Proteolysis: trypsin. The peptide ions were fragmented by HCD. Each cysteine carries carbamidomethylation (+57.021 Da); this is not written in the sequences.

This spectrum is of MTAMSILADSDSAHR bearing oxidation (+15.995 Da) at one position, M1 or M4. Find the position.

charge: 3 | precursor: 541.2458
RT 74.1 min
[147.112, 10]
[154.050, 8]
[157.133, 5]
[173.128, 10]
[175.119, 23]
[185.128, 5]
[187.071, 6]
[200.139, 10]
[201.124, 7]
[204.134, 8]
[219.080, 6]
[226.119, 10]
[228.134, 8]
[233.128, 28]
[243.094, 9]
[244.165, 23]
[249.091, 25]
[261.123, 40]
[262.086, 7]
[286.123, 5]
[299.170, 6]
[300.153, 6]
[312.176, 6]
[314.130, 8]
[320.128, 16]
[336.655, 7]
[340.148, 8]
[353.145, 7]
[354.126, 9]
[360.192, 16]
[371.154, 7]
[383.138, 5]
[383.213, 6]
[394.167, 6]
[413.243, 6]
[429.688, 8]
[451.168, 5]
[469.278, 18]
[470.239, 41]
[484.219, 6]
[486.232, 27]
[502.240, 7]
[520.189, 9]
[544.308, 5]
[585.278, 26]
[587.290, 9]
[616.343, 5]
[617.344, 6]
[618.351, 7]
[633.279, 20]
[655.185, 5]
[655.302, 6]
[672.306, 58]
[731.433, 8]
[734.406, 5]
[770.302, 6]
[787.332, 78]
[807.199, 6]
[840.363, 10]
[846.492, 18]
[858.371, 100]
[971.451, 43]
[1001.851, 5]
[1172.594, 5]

The fragment evidence, b2 at 249.091 and b3 at 320.128, agrees with M1 but not with M4. Modification site M1, peptide M[Oxidation]TAMSILADSDSAHR.

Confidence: 85%
Peaks accounted for: 157.133 -> internal LA-CO; 173.128 -> internal SI-CO; 175.119 -> y1; 185.128 -> internal LA; 187.071 -> internal AD; 201.124 -> internal SI; 219.080 -> internal MS; 249.091 -> b2; 300.153 -> internal LAD; 312.176 -> y2; 320.128 -> b3; 336.655 -> y6²⁺; 383.213 -> y3; 394.167 -> y7²⁺; 429.688 -> y8²⁺; 451.168 -> b4; 470.239 -> y4; 486.232 -> y9²⁺; 520.189 -> b5-H2O; 585.278 -> y5; 633.279 -> b6-H2O; 672.306 -> y6; 770.302 -> y7-NH3; 787.332 -> y7; 840.363 -> y8-H2O; 858.371 -> y8; 971.451 -> y9